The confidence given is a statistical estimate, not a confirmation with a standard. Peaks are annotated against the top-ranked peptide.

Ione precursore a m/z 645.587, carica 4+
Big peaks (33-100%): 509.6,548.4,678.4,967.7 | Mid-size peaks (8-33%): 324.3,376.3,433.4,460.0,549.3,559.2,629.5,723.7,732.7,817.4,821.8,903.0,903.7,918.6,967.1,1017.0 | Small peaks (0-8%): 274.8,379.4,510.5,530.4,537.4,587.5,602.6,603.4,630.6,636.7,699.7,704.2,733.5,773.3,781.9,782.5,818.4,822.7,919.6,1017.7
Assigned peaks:
376.3	y1+ +K[TMT6plex]
433.4	y2+ +G
548.4	y3+ +N[Deamidated]
274.8	y3++
324.3	y4++ +V
704.2	y10++
732.7	y11++ +G
781.9	y12++ +V
603.4	b3+ +[TMT6plex]-EMI
918.6	b6+ +PFA
460.0	b6++
1017.7	b7+ +V
509.6	b7++
559.2	b8++ +V
587.5	b9++ +G
821.8	b13++
903.0	b14++ +Y
967.1	b15++ +Q
1017.0	b16++ +V
530.4	y3-H2O+
629.5	y4-H2O+
549.3	y3+ 13C
Proposed sequence: [TMT6plex]-EMIPFAVVGSDHEYQVN[Deamidated]GK[TMT6plex] - secure, 98%
Calculated mass: 2578.3143 Da | Matched intensity: 58% | Backbone bonds with an ion: 11 of 18 | Observed mass: 2578.319 Da | Order not shown by the fragments: E1-I3, P4-A6, S10-E13

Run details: The sample material stems from Homo sapiens. Conditions of this sample: run type: fraction series; strain: Jurkat; material: cells; health: T-cell acute lymphoblastic leukemia cell line; time: 4 hours; tmt channels: vehicle (DMSO) x3, ALV1 1 µM, ALV2 1 µM; fraction: 18. Enzyme used for proteolysis: trypsin. Run on Orbitrap Fusion Lumos, fragmented with CID. Fragment m/z values are accurate only to about 0.5.